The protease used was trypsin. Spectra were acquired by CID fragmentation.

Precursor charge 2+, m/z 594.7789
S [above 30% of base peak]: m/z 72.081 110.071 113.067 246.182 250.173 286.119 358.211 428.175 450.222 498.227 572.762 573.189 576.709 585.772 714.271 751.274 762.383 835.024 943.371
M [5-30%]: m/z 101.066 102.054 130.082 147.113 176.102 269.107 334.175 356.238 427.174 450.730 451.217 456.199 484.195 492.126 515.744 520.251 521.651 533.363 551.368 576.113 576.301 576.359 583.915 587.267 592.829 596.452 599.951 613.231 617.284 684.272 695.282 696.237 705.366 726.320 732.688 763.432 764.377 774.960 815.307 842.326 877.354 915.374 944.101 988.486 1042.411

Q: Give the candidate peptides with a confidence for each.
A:
- TGMHGEAMQVK (confidence 99%)

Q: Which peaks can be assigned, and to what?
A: immonium V 72.081, immonium E 102.054, immonium H 110.071, y1 147.113, y2 246.182, b4 427.174, y8++ 450.222, a5 456.199, b5 484.195, y9++ 515.744, parent-H2O++ 585.772, b6 613.231, b7 684.272, y6 705.366, y7 762.383, b8 815.307, a9 915.374, b9 943.371

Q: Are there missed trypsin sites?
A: Zero.